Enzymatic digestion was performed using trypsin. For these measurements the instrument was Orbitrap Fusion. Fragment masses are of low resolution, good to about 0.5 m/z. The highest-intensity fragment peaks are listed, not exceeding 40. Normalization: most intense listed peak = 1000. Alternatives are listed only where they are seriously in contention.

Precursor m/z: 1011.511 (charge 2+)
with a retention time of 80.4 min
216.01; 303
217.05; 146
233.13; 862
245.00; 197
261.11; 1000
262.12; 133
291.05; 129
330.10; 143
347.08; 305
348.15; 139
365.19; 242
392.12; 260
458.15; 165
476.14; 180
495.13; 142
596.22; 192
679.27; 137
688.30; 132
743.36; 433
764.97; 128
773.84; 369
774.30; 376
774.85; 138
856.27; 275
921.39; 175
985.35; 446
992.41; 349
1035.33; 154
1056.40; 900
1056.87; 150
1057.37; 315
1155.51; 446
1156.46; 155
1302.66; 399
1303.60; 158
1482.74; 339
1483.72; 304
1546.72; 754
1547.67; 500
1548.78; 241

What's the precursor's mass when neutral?
First m/z − 1.00728, then × 2: 2021.007 Da.

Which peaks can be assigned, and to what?
| m/z | ion |
|---|---|
| 233.13 | a2 |
| 261.11 | b2 |
| 291.05 | y3 |
| 330.10 | b3-H2O |
| 458.15 | b4-H2O |
| 476.14 | b4 |
| 495.13 | y5 |
| 596.22 | y6 |
| 743.36 | y7 |
| 764.97 | y14-H2O++ |
| 774.30 | y14++ |
| 856.27 | y8 |
| 985.35 | y9 |
| 1056.40 | y10 |
| 1155.51 | y11 |
| 1156.46 | y11 isotope |
| 1302.66 | y12 |
| 1303.60 | y12 isotope |
| 1546.72 | y14 |
| 1547.67 | y14 isotope |

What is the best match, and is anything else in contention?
{"FLSQPFFVAEIFTGM[Oxidation]SGK": "confident"}

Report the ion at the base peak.
You are looking at b2 at m/z 261.11, which corresponds to the first 2 residues (FL), charge 1+.

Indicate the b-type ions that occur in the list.
b2 and b4.